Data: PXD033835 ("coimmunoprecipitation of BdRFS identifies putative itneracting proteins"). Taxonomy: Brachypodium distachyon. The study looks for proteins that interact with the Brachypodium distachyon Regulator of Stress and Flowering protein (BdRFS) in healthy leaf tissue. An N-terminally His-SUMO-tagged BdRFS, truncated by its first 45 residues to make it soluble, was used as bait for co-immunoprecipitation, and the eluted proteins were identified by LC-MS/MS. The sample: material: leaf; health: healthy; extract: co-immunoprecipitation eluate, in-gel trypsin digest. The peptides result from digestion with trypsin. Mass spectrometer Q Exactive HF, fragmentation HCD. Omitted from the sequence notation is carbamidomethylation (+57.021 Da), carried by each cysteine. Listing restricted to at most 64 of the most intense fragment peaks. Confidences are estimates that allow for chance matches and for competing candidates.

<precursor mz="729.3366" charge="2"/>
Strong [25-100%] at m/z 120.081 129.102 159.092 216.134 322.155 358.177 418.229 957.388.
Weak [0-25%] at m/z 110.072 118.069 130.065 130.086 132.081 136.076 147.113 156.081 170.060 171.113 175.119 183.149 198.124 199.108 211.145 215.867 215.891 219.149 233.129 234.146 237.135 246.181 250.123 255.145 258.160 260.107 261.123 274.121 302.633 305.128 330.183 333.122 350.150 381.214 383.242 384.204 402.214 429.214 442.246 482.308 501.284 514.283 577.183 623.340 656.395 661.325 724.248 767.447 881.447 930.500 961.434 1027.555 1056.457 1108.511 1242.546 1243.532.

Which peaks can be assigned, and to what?
147.113 -> y1 +K | 234.146 -> y2 +S | 418.229 -> y4 +PS | 661.325 -> y6 +GW | 961.434 -> y9 +GEN | 1108.511 -> y10 +F | 350.150 -> b2 +WY | 129.102 -> y1-H2O | 130.086 -> y1-NH3 | 216.134 -> y2-H2O | 322.155 -> a2 | 120.081 -> Imm-F | 136.076 -> Imm-Y | 159.092 -> Imm-W

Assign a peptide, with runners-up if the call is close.
WYFGENGWPSSK - 90%

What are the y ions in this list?
y1, y2, y4, y6, y9 and y10.

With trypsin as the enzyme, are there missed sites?
Missed cleavages: none.

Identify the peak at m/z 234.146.
Identity of m/z 234.146: y2 - the last 2 residues (SK), charge 1+.